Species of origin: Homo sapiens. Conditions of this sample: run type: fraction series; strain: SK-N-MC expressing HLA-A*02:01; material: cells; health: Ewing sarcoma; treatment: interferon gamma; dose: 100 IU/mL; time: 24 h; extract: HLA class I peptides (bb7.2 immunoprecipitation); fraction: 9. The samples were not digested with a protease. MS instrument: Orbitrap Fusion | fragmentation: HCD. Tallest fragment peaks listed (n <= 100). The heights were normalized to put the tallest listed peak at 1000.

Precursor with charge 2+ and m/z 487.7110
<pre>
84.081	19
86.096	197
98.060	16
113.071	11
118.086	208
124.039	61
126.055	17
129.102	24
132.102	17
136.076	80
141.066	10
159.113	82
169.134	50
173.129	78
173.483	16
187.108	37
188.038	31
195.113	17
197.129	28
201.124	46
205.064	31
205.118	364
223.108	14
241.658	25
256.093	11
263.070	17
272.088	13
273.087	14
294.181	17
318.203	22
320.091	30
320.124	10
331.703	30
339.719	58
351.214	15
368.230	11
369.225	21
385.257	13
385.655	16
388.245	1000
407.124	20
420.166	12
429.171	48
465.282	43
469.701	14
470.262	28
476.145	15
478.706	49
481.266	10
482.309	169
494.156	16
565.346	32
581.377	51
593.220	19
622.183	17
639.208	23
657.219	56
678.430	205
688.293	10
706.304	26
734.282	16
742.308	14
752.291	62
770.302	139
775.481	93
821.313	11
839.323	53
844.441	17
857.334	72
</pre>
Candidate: GM(+15.99)DSSYLSV
Estimated confidence: 0.99
Mods: oxidation on M2 | Formula: C40H63N9O17S | Calculated monoisotopic mass: 973.4063 Da | Precursor mass error: +1.2 ppm | Intensity explained: 38% | Backbone bonds with an ion: 7 of 8 | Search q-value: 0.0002 | From protein: Homeobox protein aristaless-like 4 (ALX4, Q9H161) | Protein positions: 174-182 | Precursor neutral mass: 973.407 Da | Residues whose order the peaks leave open: G1-M2
Fragment matches: y1 = 118.09 | y2 = 205.12 | y3 = 318.20 | y4 = 481.27 | b2 = 205.06 | b3 = 320.09 | b4 = 407.12 | b5 = 494.16 | b6 = 657.22 | b7 = 770.30 | b8 = 857.33 | y2-H2O = 187.11 | b2-CH4SO = 141.07 | b3-CH4SO = 256.09 | b5-H2O = 476.15 | b6-CH4SO = 593.22 | b6-H2O = 639.21 | b7-CH4SO = 706.30 | b7-H2O = 752.29 | b8-H2O = 839.32 | a7 = 742.31 | precursor-H2O++ = 478.71 | L/I immonium = 86.10 | Y immonium = 136.08
Further peaks fit a co-eluting peptide: SLPPVPPRL, 2+, precursor 488.30. Ions: y1 = 132.10 | b2 = 201.12 | y3 = 385.26 | y4 = 482.31 | y5 = 581.38 | y6 = 678.43 | y7 = 775.48